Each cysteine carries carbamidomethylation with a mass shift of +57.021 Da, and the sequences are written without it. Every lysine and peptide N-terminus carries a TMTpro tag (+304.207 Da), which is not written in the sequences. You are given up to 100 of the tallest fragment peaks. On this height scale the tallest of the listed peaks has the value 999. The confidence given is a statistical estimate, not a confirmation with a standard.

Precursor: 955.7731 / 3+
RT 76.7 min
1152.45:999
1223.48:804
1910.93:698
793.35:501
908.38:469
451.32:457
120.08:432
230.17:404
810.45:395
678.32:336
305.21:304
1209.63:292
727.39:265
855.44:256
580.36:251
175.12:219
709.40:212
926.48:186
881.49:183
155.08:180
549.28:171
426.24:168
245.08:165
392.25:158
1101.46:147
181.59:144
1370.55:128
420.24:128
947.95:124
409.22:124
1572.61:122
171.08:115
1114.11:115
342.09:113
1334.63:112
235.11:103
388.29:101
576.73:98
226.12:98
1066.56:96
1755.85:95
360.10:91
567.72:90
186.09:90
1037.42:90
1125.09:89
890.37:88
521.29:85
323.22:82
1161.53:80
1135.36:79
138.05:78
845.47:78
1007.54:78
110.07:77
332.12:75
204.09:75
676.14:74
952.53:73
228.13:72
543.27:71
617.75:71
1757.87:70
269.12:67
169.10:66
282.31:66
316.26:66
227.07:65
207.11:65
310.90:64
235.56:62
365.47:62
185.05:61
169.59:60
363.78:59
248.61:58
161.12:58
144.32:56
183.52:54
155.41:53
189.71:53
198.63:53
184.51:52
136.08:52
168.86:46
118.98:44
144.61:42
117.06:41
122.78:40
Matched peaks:
- y1, 451.32
- y2, 580.36
- y3, 709.40
- y4, 810.45
- y5, 881.49
- y6, 952.53
- y7, 1066.56
- b1, 420.24
- b2, 549.28
- b3, 678.32
- b4, 793.35
- b5, 908.38
- b6, 1037.42
- b7, 1152.45
- b8, 1223.48
- b9, 1370.55
- b11, 1572.61
- b5-H2O, 890.37
- a1, 392.25
- a2, 521.29
- internal-NA, 186.09
- internal-FS-CO, 207.11
- internal-ED-H2O, 227.07
- internal-NI, 228.13
- internal-FS, 235.11
- internal-ED, 245.08
- internal-EDD-H2O, 342.09
- internal-EDD, 360.10
- imm. F, 120.08
- intact tag, 305.21
Possible sequences: {"DEEDDEDAFSDNINAATEEK": "high"}
Chemical formula: C106[13C]14H183N25[15N]4O51
Precursor mass error: +0.2 ppm
Source protein: Cationic amino acid transporter 2 (Slc7a2, P18581)
Position in protein: 612-631
Taxon: Mus musculus
Neutral mass: 2864.297 Da

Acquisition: Source organism: Mus musculus. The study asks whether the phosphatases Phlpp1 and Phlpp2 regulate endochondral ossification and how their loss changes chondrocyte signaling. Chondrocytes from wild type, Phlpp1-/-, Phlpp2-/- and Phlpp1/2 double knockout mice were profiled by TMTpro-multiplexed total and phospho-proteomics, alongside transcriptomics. The peptides come from proteins digested with trypsin. Spectrometer: Orbitrap Fusion Lumos.